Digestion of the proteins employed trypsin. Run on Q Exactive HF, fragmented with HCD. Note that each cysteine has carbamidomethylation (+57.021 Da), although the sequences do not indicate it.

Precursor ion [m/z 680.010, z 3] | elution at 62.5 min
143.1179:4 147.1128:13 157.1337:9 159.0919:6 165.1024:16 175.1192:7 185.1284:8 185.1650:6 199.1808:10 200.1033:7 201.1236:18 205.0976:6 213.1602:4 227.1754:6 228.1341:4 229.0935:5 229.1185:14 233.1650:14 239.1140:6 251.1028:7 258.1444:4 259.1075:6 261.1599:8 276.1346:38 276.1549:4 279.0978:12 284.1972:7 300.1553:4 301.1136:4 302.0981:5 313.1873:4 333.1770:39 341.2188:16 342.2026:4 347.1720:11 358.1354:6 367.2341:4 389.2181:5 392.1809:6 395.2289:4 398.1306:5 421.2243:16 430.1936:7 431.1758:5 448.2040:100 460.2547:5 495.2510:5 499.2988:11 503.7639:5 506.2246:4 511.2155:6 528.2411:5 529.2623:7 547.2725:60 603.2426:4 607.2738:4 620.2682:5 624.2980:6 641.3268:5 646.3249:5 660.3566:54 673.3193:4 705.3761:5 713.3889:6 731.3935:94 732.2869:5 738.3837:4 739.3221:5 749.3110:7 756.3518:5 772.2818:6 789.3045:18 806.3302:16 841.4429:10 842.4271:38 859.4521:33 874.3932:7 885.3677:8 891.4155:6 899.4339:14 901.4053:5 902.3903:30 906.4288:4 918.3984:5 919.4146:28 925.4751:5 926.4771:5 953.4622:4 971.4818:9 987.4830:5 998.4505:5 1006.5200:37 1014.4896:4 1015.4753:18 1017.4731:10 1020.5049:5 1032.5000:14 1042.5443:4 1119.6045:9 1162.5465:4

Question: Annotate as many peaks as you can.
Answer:
- 147.1128: y_1
- 276.1549: y_2
- 333.1770: y_3
- 448.2040: y_4
- 547.2725: y_5
- 660.3566: y_6
- 731.3935: y_7
- 859.4521: y_8
- 1006.5200: y_9
- 503.7639: y_9(2+)
- 1119.6045: y_10
- 279.0978: b_2
- 392.1809: b_3
- 506.2246: b_4
- 620.2682: b_5
- 749.3110: b_6
- 806.3302: b_7
- 919.4146: b_8
- 1032.5000: b_9
- 258.1444: y_2-H2O
- 430.1936: y_4-H2O
- 431.1758: y_4-NH3
- 529.2623: y_5-H2O
- 713.3889: y_7-H2O
- 841.4429: y_8-H2O
- 842.4271: y_8-NH3
- 421.2243: y_8-H2O(2+)
- 495.2510: y_9-NH3(2+)
- 603.2426: b_5-NH3
- 732.2869: b_6-NH3
- 789.3045: b_7-NH3
- 901.4053: b_8-H2O
- 902.3903: b_8-NH3
- 1014.4896: b_9-H2O
- 1015.4753: b_9-NH3
- 1162.5465: b_10-NH3
- 251.1028: a_2
- 891.4155: a_8
- 157.1337: int(AL-CO)
- 185.1284: int(AL)
- 185.1650: int(LV-CO)
- 199.1808: int(LL-CO)
- 200.1033: int(QA)
- 201.1236: int(DI-CO)
- 213.1602: int(LV)
- 227.1754: int(LL)
- 228.1341: int(IN)
- 229.0935: int(NN)
- 229.1185: int(DI)
- 233.1650: int(LF-CO)
- 261.1599: int(LF)
- 276.1346: int(FQ)
- 284.1972: int(GLL)
- 300.1553: int(EGL)
- 301.1136: int(NEG)
- 302.0981: int(N(deam)GE)
- 313.1873: int(QAL)
- 347.1720: int(FQA)
- 358.1354: int(NNE)
- 389.2181: int(LFQ)
- 460.2547: int(LFQA)

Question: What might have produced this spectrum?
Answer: YDINNEGLLFQALVN(deam)GEK
Confidence: 99%

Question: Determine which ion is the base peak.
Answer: m/z 448.2040, ion y_4, the last 4 residues (NGEK), charge 1+.

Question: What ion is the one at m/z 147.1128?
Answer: The peak at m/z 147.1128 is assigned to y_1, which represents the last residue (K), charge 1+.

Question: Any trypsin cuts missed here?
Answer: It has none.

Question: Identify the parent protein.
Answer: DUF1488 domain-containing protein (H16_A1365, Q0KBX0), residues 11 to 28.